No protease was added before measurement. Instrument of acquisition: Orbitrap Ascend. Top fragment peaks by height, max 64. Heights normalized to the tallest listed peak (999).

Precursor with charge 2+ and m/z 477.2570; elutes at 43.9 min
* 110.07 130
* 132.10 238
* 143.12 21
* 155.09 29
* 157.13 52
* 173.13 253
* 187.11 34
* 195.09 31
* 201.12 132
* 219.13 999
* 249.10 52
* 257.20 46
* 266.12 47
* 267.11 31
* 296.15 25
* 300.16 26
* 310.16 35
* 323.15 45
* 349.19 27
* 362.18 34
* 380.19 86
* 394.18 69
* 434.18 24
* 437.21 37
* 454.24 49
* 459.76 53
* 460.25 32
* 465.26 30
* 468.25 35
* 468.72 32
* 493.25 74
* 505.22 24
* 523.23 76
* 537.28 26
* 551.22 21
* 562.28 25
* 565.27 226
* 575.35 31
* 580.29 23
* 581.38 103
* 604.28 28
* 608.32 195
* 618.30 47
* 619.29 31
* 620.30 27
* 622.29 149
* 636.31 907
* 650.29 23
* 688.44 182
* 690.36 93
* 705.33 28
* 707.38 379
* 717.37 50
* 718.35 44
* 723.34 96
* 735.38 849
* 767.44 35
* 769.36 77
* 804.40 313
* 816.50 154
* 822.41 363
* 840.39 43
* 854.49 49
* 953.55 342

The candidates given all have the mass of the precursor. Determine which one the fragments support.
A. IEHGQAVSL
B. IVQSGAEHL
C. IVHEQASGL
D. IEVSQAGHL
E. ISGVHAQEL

A - IEHGQAVSL.

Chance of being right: 99%
Matched peaks:
y2: 219.13
b6: 636.31
b7: 735.38
a7: 707.38
b8: 822.41
b8-H2O: 804.40
y1: 132.10
b5: 565.27
a6: 608.32
y2-H2O: 201.12
immonium H: 110.07
b3: 380.19
internal-HGQA: 394.18
internal-EH-H2O: 249.10
b7-H2O: 717.37
b6-H2O: 618.30
internal-HGQ: 323.15
b7-NH3: 718.35
b4: 437.21
p-H2O(2+): 468.25
internal-VS: 187.11
b3-H2O: 362.18
internal-EH: 267.11
b6-NH3: 619.29
internal-HG: 195.09
a5: 537.28